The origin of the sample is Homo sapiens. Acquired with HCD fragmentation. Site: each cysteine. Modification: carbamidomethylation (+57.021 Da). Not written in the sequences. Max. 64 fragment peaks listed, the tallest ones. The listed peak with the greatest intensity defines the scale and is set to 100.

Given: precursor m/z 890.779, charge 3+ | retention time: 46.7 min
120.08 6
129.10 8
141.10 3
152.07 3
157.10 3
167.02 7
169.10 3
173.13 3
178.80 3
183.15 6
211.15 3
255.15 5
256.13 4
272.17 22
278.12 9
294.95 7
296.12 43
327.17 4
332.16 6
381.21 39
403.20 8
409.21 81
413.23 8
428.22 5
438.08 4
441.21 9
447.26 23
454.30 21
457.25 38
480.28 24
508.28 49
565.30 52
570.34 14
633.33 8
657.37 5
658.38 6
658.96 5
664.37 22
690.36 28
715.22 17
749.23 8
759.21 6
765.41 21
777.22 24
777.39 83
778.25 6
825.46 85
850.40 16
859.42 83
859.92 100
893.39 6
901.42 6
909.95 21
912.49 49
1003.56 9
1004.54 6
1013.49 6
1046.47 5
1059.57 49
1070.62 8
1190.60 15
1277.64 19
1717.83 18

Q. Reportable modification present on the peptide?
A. Modified: yes (cyclisation to pyroglutamate on the N-terminus).

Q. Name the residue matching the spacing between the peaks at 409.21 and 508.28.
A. Subtraction gives 99.07, which matches the residue mass of valine (V) (99.07).

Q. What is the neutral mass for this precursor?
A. Using (m/z − 1.00728) × 3, the mass is 2669.315 Da.

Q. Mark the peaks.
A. 859.92 (y17^2+ iso1), 825.46 (y8), 859.42 (y17^2+), 409.21 (b4), 565.30 (b6), 1059.57 (y10), 912.49 (y9), 508.28 (b5), 296.12 (b3), 381.21 (a4), 457.25 (y4), 480.28 (a5), 664.37 (b7), 272.17 (y2), 765.41 (b8), 909.95 (y18^2+), 1277.64 (y12), 1717.83 (y17), 1190.60 (y11), 570.34 (y5), 278.12 (b3-H2O), 441.21 (internal PGTGQ), 413.23 (y8^2+), 129.10 (internal VG-CO), 403.20 (internal FSPA), 120.08 (immonium F), 332.16 (internal FSP), 183.15 (internal PL-CO), 657.37 (y6), 255.15 (y2-NH3), 256.13 (internal TPG), 157.10 (internal VG), 169.10 (internal PA), 211.15 (internal PL)

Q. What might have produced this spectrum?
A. (-17.03)-QSPLVGVTSTPGTGQSMFSPASIGQPR (0.99)